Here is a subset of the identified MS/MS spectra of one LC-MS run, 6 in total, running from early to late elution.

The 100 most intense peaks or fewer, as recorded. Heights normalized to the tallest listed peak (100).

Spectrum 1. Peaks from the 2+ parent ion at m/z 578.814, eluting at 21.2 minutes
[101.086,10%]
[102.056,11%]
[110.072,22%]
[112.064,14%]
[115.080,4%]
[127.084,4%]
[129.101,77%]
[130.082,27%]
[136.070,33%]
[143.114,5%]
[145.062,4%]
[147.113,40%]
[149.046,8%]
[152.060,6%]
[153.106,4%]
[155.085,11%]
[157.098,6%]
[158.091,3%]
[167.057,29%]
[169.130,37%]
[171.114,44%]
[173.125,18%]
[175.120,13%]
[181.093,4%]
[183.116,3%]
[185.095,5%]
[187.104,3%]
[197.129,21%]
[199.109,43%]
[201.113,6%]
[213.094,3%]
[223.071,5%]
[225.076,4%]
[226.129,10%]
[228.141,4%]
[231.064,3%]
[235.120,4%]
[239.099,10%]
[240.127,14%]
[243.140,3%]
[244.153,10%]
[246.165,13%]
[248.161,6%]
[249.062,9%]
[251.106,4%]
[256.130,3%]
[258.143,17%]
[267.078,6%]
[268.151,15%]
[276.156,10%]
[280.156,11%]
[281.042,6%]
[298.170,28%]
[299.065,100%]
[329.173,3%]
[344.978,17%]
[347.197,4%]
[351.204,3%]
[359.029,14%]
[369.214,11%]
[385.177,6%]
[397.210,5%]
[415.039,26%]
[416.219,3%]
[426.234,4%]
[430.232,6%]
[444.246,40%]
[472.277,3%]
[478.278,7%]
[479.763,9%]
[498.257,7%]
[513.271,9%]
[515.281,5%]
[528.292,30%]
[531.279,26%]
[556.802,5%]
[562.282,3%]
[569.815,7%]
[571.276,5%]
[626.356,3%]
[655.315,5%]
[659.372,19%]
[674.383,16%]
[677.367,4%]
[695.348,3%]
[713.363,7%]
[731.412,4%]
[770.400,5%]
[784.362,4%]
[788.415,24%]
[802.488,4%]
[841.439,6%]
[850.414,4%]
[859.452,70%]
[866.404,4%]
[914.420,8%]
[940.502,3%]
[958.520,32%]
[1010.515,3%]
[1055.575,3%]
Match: TPVAEKSPAEK [0.99]
Ion assignments:
* 102.056 = imm. E
* 129.101 = y(1)-H2O
* 147.113 = y(1)
* 171.114 = a(2)
* 199.109 = b(2)
* 256.130 = internal SPA
* 258.143 = y(2)-H2O
* 276.156 = y(2)
* 347.197 = y(3)
* 351.204 = b(4)-H2O
* 369.214 = b(4)
* 397.210 = b(8)-NH3++
* 426.234 = y(4)-H2O
* 430.232 = y(8)++
* 444.246 = y(4)
* 479.763 = y(9)++
* 498.257 = b(5)
* 513.271 = y(5)-H2O
* 528.292 = y(10)++
* 531.279 = y(5)
* 569.815 = parent-H2O++
* 626.356 = b(6)
* 659.372 = y(6)
* 770.400 = y(7)-H2O
* 788.415 = y(7)
* 841.439 = y(8)-H2O
* 859.452 = y(8)
* 940.502 = y(9)-H2O
* 958.520 = y(9)
* 1010.515 = b(10)
* 1055.575 = y(10)

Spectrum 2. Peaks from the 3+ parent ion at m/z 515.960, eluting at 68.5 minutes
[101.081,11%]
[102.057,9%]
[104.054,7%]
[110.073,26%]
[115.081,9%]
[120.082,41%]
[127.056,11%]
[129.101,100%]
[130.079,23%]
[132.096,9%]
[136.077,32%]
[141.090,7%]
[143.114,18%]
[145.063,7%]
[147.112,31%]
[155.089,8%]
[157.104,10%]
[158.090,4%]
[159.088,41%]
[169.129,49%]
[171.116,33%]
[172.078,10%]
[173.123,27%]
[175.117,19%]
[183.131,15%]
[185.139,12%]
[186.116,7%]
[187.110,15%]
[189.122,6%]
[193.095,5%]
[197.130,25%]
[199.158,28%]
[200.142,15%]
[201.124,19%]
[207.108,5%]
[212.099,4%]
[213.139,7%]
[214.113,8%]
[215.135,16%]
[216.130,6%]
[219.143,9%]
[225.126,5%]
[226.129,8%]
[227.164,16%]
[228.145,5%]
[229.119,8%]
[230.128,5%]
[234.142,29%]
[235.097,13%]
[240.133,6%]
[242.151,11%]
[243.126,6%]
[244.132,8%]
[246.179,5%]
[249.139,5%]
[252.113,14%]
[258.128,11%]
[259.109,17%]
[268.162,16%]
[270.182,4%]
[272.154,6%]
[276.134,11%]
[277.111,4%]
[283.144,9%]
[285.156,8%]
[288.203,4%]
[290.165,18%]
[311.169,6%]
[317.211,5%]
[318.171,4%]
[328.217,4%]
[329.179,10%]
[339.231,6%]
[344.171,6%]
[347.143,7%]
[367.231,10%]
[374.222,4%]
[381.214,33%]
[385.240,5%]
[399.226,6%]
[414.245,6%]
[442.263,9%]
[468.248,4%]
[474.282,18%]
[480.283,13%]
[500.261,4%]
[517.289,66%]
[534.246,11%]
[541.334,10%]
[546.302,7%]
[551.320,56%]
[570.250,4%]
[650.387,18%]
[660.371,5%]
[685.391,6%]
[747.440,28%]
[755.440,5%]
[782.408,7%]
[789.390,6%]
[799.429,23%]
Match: AKEIVSGNPVAVFSK [0.99]
Ion assignments:
* 120.082 = imm. F
* 129.101 = y(1)-H2O
* 147.112 = y(1)
* 200.142 = b(2)
* 216.130 = y(2)-H2O
* 234.142 = y(2)
* 270.182 = internal VAV
* 311.169 = b(3)-H2O
* 329.179 = b(3)
* 367.231 = internal PVAV
* 374.222 = y(7)++
* 381.214 = y(3)
* 442.263 = b(4)
* 480.283 = y(4)
* 541.334 = b(5)
* 551.320 = y(5)
* 650.387 = y(6)
* 685.391 = b(7)
* 747.440 = y(7)
* 782.408 = b(8)-NH3
* 799.429 = b(8)

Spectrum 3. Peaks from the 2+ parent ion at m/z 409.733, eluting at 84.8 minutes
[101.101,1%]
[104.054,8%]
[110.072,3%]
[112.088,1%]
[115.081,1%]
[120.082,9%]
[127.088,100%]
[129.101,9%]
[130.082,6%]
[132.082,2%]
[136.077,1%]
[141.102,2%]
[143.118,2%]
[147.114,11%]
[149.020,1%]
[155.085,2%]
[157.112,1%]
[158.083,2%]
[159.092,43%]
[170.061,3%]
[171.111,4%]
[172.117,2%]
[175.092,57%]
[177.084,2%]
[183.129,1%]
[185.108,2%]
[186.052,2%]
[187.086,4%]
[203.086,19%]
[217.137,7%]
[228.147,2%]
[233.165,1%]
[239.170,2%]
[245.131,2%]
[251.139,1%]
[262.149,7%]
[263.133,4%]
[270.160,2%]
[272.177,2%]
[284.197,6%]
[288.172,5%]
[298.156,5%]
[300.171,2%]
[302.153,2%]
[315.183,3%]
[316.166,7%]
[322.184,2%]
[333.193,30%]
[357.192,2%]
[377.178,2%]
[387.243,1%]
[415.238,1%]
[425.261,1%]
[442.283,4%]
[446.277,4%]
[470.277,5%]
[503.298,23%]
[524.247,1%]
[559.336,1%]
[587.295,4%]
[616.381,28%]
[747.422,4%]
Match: AMLGLWK [0.99]
Ion assignments:
* 104.054 = imm. M
* 129.101 = y(1)-H2O
* 143.118 = internal LG-CO
* 147.114 = y(1)
* 159.092 = imm. W
* 171.111 = internal LG
* 175.092 = a(2)
* 203.086 = b(2)
* 217.137 = internal ML-CO
* 245.131 = internal ML
* 272.177 = internal LW-CO
* 284.197 = internal LGL
* 288.172 = a(3)
* 298.156 = b(3)-H2O
* 300.171 = internal LW
* 302.153 = internal MLG
* 315.183 = y(2)-H2O
* 316.166 = b(3)
* 333.193 = y(2)
* 357.192 = internal GLW
* 415.238 = internal MLGL
* 446.277 = y(3)
* 470.277 = internal LGLW
* 503.298 = y(4)
* 616.381 = y(5)
* 747.422 = y(6)

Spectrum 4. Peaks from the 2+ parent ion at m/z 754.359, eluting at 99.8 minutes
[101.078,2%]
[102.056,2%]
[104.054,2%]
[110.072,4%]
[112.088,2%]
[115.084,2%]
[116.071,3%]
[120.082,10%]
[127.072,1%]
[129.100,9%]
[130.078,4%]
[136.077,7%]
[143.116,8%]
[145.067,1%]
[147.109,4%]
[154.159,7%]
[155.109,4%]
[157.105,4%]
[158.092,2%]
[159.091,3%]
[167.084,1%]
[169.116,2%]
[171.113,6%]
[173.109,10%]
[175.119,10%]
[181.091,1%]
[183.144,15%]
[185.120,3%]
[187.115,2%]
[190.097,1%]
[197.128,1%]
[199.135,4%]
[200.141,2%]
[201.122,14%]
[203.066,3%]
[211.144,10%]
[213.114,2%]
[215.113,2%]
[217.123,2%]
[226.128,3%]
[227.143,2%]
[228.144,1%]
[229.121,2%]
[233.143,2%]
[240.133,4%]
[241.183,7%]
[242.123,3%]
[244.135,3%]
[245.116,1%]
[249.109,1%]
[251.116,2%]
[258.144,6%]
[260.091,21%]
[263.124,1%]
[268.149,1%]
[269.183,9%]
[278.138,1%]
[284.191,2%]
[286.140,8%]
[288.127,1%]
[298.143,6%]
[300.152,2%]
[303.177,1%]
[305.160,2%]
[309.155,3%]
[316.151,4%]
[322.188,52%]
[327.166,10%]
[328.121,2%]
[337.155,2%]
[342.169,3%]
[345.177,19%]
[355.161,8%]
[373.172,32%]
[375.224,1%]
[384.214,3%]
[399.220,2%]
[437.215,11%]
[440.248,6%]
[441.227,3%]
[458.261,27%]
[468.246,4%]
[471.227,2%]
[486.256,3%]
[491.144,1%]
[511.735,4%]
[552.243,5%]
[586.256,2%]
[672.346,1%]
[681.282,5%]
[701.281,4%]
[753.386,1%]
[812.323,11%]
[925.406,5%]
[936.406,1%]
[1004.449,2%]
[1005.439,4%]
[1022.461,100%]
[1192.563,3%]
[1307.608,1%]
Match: LSDGIPLMEDDFR [0.99]
Ion assignments:
* 102.056 = imm. E
* 104.054 = imm. M
* 112.088 = imm. R-NH3
* 120.082 = imm. F
* 158.092 = y(1)-NH3
* 171.113 = internal GI
* 175.119 = y(1)
* 201.122 = b(2)
* 203.066 = internal SD
* 211.144 = internal IP
* 286.140 = internal DGI
* 298.143 = b(3)-H2O
* 305.160 = y(2)-NH3
* 316.151 = b(3)
* 322.188 = y(2)
* 345.177 = a(4)
* 355.161 = b(4)-H2O
* 373.172 = b(4)
* 437.215 = y(3)
* 458.261 = a(5)
* 468.246 = b(5)-H2O
* 471.227 = internal PLME
* 486.256 = b(5)
* 491.144 = internal MEDD
* 511.735 = y(8)++
* 552.243 = y(4)
* 586.256 = internal PLMED
* 681.282 = y(5)
* 701.281 = internal PLMEDD
* 812.323 = y(6)
* 925.406 = y(7)
* 1004.449 = y(8)-H2O
* 1005.439 = y(8)-NH3
* 1022.461 = y(8)
* 1192.563 = y(10)
* 1307.608 = y(11)

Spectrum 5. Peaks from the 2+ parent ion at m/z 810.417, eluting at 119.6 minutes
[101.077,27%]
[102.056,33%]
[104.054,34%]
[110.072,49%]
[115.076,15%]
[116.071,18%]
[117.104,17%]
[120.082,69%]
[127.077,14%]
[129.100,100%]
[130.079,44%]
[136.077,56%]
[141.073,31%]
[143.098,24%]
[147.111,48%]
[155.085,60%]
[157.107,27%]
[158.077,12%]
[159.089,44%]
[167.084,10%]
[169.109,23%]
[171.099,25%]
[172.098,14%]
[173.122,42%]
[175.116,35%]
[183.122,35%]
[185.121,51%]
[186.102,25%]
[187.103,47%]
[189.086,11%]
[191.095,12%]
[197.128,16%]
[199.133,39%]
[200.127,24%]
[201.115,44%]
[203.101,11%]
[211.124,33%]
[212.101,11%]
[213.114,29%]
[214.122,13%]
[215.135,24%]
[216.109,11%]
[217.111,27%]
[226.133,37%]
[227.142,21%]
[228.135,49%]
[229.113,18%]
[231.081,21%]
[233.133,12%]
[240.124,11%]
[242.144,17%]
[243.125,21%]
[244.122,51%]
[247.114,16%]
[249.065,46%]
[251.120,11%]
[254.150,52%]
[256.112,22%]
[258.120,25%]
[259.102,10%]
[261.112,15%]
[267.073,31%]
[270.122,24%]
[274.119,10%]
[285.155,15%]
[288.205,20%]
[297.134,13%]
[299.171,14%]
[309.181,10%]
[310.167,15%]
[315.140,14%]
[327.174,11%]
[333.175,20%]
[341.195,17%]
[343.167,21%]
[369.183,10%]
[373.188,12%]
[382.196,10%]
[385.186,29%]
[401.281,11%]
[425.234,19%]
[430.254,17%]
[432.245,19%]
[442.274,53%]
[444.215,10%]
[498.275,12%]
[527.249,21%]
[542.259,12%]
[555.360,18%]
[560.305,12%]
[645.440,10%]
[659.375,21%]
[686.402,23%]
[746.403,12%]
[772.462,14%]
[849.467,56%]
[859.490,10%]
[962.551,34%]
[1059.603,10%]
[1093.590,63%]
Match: GTDPGVMIYMLPLGR [0.99]
Ion assignments:
* 104.054 = imm. M
* 136.077 = imm. Y
* 157.107 = y(1)-H2O
* 175.116 = y(1)
* 425.234 = y(7)++
* 442.274 = y(4)
* 527.249 = b(6)
* 555.360 = y(5)
* 686.402 = y(6)
* 849.467 = y(7)
* 962.551 = y(8)
* 1093.590 = y(9)

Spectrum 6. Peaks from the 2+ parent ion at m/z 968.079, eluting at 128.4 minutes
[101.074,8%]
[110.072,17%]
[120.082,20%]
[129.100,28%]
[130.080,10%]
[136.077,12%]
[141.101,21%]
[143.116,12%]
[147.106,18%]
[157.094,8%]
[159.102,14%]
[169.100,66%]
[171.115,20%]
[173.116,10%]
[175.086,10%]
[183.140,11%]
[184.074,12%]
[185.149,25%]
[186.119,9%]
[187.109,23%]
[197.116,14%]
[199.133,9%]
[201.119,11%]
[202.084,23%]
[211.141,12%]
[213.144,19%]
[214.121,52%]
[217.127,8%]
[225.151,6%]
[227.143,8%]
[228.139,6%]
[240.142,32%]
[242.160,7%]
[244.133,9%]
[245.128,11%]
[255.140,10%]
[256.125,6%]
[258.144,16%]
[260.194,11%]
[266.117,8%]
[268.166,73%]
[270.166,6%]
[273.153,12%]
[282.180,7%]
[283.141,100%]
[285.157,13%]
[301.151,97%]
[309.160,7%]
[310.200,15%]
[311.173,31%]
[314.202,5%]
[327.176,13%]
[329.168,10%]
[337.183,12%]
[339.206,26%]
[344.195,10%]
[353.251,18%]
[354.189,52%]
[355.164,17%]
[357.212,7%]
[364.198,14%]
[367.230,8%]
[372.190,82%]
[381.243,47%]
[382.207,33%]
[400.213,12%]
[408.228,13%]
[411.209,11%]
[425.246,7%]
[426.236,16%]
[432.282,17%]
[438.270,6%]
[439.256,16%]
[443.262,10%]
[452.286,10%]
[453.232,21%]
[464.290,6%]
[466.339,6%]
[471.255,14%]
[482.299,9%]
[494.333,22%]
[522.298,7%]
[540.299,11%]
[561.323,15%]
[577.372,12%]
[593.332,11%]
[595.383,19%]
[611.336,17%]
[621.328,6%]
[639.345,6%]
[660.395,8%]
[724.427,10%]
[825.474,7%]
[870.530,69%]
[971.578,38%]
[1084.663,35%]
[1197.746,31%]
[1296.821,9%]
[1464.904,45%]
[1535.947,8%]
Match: VNSVAPAVILTPLVETAIK [0.99]
Ion assignments:
* 214.121 = b(2)
* 258.144 = internal SVA
* 260.194 = y(2)
* 268.166 = internal VAP
* 273.153 = a(3)
* 283.141 = b(3)-H2O
* 301.151 = b(3)
* 314.202 = y(3)-NH3
* 339.206 = internal VAPA
* 372.190 = internal NSVA
* 382.207 = b(4)-H2O
* 400.213 = b(4)
* 432.282 = y(4)
* 439.256 = internal PLVE
* 443.262 = a(5)
* 471.255 = b(5)
* 494.333 = internal PAVIL
* 540.299 = internal PLVET
* 561.323 = y(5)
* 595.383 = internal PAVILT
* 621.328 = b(7)-H2O
* 639.345 = b(7)
* 660.395 = y(6)
* 870.530 = y(8)
* 971.578 = y(9)
* 1084.663 = y(10)
* 1197.746 = y(11)
* 1296.821 = y(12)
* 1464.904 = y(14)
* 1535.947 = y(15)

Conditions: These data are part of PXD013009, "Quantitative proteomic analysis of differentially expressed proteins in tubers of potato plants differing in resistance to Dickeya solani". The sample was taken from Solanum tuberosum. Recorded for this sample: material: tuber tissue. Proteolysis: trypsin. The instrument in this experiment was Q Exactive.